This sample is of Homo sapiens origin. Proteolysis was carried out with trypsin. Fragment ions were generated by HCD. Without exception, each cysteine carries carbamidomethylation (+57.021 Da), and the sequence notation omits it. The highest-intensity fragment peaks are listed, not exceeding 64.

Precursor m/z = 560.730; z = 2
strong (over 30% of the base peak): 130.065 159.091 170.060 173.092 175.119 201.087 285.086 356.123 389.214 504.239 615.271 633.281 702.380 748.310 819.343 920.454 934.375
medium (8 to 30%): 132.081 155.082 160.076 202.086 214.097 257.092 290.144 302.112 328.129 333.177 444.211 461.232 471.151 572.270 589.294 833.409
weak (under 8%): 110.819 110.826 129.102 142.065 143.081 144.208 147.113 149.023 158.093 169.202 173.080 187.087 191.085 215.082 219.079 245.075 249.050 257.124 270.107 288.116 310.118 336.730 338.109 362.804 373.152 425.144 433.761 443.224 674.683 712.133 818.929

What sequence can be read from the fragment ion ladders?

The precursor ion at m/z 560.730 carries charge 2+, so its neutral mass is 1119.445 Da.

y ladder from the C-terminus, baseline water + proton = 19.018:
y1 175.119: +156.101 = R
y2 290.144: +115.025 = D
y3 389.214: +99.070 = V
y4 504.239: +115.025 = D
y5 633.281: +129.042 = E
y6 748.310: +115.029 = D
y7 819.343: +71.033 = A
y8 934.375: +115.032 = D
End of the y ladder to MH+: 186.08 = W

Here is the b series, read from the N-terminus and starting from a proton (1.007):
b2 302.112: +301.105 = a gap that could be D + W
b3 373.152: +71.040 = A

The matched sequence, WDADEDVDR, has a theoretical mass of 1119.447 Da.

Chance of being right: 99%
Identified fragments:
175.12  y1
290.14  y2
389.21  y3
504.24  y4
633.28  y5
748.31  y6
819.34  y7
934.38  y8
302.11  b2
373.15  b3
158.09  y1-NH3
615.27  y5-H2O
245.08  DE internal
159.09  imm. W